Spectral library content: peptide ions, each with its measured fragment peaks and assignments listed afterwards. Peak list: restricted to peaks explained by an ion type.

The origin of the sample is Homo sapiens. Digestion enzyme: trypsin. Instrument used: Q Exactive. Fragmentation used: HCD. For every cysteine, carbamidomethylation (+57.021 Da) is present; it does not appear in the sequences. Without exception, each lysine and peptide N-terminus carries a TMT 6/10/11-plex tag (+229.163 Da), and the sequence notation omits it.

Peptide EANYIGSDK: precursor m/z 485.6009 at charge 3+
[136.076] 46 = imm Y
[230.170] 35 = cleaved tag
[309.176] 2 = y4-H2O++
[331.218] 5 = a1
[359.213] 14 = b1
[376.276] 39 = y1
[402.255] 3 = a2
[412.239] 2 = b2-H2O
[430.250] 21 = b2
[491.303] 14 = y2
[516.298] 17 = a3
[544.293] 100 = b3
[578.335] 8 = y3
[617.344] 7 = y4-H2O
[635.356] 50 = y4
[679.361] 34 = a4
[707.357] 35 = b4
[748.437] 2 = y5
Confidence: 99%

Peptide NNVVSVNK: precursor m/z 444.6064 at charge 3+
[159.113] 12 = int(VS-CO)
[169.097] 2 = int(VS-H2O)
[187.108] 3 = int(VS)
[230.170] 27 = cleaved tag
[316.218] 2 = a1
[344.213] 16 = b1
[376.275] 16 = y1
[430.261] 19 = a2
[441.230] 1 = b2-NH3
[458.256] 100 = b2
[473.292] 8 = y2-NH3
[490.318] 41 = y2
[529.329] 21 = a3
[557.324] 40 = b3
[589.387] 6 = y3
[656.394] 7 = b4
[659.394] 3 = y4-NH3
[676.419] 23 = y4
[725.413] 9 = b5-H2O
[743.425] 4 = b5
[775.485] 3 = y5
Confidence: 99%

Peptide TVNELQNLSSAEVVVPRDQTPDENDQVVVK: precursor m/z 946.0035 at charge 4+
[200.139] 12 = int(NL-CO)
[201.087] 6 = int(AE)
[226.082] 5 = int(NE-H2O)
[228.134] 6 = int(NL)
[230.170] 45 = cleaved tag
[243.109] 13 = int(QN)
[244.093] 13 = int(NE)
[331.218] 6 = b1
[376.275] 100 = y1
[430.286] 17 = b2
[475.344] 85 = y2
[544.328] 17 = b3
[571.198] 10 = int(PDEND)
[571.324] 74 = y8-H2O++
[574.412] 96 = y3
[645.376] 13 = a4
[673.372] 82 = b4
[673.481] 36 = y4
[784.512] 6 = y5-NH3
[786.456] 67 = b5
[801.539] 20 = y5
[914.517] 46 = b6
[985.010] 33 = y15++
[1028.558] 44 = b7
[1034.553] 12 = y16++
[1084.084] 29 = y17++
[1133.607] 6 = y18++
[1134.110] 12 = y18++ isotope
[1141.644] 26 = b8
[1198.134] 15 = y19++
[1205.640] 5 = b20++
[1228.679] 6 = b9
[1277.170] 12 = y21++
[1312.178] 12 = y22-NH3++
[1515.773] 7 = b12
Confidence: 99%

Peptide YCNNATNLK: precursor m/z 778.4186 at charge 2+
[136.075] 2 = imm Y
[230.170] 100 = cleaved tag
[365.239] 16 = a1
[376.276] 39 = y1
[389.125] 2 = int(CNN)
[393.233] 21 = b1
[471.350] 3 = y2-H2O
[489.360] 16 = y2
[525.270] 9 = a2
[553.264] 15 = b2
[603.402] 13 = y3
[639.310] 3 = a3
[667.305] 8 = b3
[704.450] 12 = y4
[753.356] 10 = a4
[769.410] 3 = p-H2O++
[769.906] 17 = p-NH3++
[775.489] 5 = y5
[781.352] 24 = b4
[824.391] 4 = a5
[852.385] 16 = b5
[925.443] 4 = a6
[953.438] 12 = b6
[1003.577] 3 = y7
[1050.456] 3 = b7-NH3
[1067.479] 30 = b7
[1146.574] 3 = y8-NH3
[1152.570] 4 = a8
[1163.601] 10 = y8
[1180.557] 5 = b8
Confidence: 99%